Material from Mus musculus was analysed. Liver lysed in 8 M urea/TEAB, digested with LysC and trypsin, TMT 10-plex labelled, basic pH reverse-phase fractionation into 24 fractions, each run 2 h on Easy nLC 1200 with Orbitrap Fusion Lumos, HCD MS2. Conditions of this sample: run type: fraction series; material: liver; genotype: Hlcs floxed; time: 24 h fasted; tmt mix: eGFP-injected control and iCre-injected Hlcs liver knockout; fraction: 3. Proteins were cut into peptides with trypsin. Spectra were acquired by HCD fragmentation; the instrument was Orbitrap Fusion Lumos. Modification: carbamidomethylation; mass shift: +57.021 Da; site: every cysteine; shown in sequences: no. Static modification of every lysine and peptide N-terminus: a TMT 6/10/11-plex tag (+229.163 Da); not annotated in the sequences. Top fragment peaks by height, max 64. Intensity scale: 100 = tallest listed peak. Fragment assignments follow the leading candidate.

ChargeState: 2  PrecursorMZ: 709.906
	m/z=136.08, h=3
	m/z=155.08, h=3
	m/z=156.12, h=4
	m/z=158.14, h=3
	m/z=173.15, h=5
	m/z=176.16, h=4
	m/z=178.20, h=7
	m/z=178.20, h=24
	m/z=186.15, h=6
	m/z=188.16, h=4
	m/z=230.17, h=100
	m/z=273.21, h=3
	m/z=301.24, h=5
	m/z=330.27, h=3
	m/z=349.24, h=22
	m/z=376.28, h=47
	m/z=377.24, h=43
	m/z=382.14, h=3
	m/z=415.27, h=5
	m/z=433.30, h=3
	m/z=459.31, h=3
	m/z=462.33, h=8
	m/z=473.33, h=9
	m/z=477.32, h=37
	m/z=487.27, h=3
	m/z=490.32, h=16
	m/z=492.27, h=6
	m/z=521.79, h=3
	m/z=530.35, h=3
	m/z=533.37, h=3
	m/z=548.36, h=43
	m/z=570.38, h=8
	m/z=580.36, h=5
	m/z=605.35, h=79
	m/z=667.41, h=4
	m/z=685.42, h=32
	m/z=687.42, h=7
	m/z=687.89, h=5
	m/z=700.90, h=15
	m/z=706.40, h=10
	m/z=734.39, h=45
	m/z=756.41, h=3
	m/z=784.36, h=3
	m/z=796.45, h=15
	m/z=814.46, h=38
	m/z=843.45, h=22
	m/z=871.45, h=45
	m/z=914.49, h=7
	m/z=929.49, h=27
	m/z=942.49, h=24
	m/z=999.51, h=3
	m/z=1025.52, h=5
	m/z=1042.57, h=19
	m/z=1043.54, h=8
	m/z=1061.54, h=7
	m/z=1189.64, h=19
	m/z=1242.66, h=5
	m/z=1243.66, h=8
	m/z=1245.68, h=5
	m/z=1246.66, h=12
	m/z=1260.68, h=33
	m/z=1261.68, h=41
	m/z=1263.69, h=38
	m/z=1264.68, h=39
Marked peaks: 230.17 (tag ion), 349.24 (a1), 376.28 (y1), 377.24 (b1), 382.14 (int. DEH), 459.31 (y2-H2O), 462.33 (a2), 477.32 (y2), 490.32 (b2), 521.79 (y7++), 530.35 (y3-H2O), 548.36 (y3), 605.35 (b3), 667.41 (y4-H2O), 685.42 (y4), 700.90 (precursor-H2O++), 706.40 (a4), 734.39 (b4), 796.45 (y5-H2O), 814.46 (y5), 843.45 (a5), 871.45 (b5), 914.49 (a6), 929.49 (y6), 942.49 (b6), 1025.52 (b7-H2O), 1042.57 (y7), 1043.54 (b7)
ID: FIDEHATK (99%)
Elemental formula: C59[13C]8H105N13[15N]2O18
Matched intensity: 68%
Cleavages seen: 7 of 7
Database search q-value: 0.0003
From protein: Protein disulfide-isomerase A4 (Pdia4, P08003)
Protein's organism: Mus musculus
Order not shown by the fragments: none